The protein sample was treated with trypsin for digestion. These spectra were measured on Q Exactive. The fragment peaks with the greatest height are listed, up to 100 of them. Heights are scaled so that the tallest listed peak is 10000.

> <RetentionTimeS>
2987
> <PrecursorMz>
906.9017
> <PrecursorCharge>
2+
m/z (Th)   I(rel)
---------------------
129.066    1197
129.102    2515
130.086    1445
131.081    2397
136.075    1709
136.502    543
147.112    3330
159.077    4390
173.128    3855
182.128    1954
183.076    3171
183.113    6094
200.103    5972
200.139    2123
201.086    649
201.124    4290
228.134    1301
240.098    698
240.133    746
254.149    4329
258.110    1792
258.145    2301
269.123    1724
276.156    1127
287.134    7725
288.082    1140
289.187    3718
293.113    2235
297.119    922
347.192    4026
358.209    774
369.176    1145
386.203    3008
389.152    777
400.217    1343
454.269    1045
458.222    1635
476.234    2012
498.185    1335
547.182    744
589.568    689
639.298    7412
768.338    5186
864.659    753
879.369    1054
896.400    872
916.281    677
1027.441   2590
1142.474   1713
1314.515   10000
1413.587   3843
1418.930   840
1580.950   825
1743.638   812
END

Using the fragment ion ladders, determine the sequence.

Precursor record: m/z 906.9017 | charge 2+ | neutral mass 1811.789 Da.

y-ion series, C-terminus onward, starting at 19.018 (water plus a proton):
y1 147.112: +128.094 = K
y2 276.156: +129.044 = E
y3 347.192: +71.036 = A
y4 476.234: +129.042 = E
y5 639.298: +163.064 = Y
y6 768.338: +129.040 = E
y7 896.400: +128.062 = Q
y8 1027.441: +131.041 = M
y9 1142.474: +115.033 = D
y11 1314.515: +172.041 = maybe D + G; order not shown
y12 1413.587: +99.072 = V
Subtract the last y ion from the whole peptide (MH+): 399.21 = an unresolved gap

Series: b; read from: N-terminus; start: a proton (1.007):
b2 201.124: +200.117 = maybe L/I + S, or T + V; order not shown
b4 400.217: +199.093 = maybe A + Q; order not shown

The steps fix [200.117][199.093]V[172.041]DMQEYEAEK, where a mass stands for residues that they leave open.

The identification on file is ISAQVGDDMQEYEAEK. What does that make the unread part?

The gap of 200.117 is IS, calculated 200.116.
The gap of 199.093 is AQ, calculated 199.096.
The gap of 172.041 is GD, calculated 172.048.
Its calculated mass is 1811.788 Da, and the precursor gives 1811.789.

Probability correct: 99%
Ions assigned:
| m/z | ion |
|---|---|
| 1314.515 | y11 |
| 287.134 | int. SAQ |
| 639.298 | y5 |
| 183.113 | b2-H2O |
| 200.103 | int. AQ |
| 768.338 | y6 |
| 159.077 | int. SA |
| 254.149 | b3-H2O |
| 201.124 | b2 |
| 347.192 | y3 |
| 173.128 | a2 |
| 1413.587 | y12 |
| 147.112 | y1 |
| 183.076 | int. EA-H2O |
| 386.203 | int. SAQV |
| 1027.441 | y8 |
| 129.102 | y1-H2O |
| 131.081 | int. SA-CO |
| 258.145 | y2-H2O |
| 293.113 | int. EY |
| 200.139 | int. QV-CO |
| 476.234 | y4 |
| 258.110 | int. QE |
| 269.123 | int. SAQ-H2O |
| 1142.474 | y9 |
| 136.075 | immonium Y |
| 458.222 | y4-H2O |
| 130.086 | y1-NH3 |
| 400.217 | b4 |
| 228.134 | int. QV |
| 288.082 | int. GDD |
| 276.156 | y2 |
| 879.369 | y7-NH3 |
| 896.400 | y7 |
| 240.098 | int. QE-H2O |
| 201.086 | int. EA |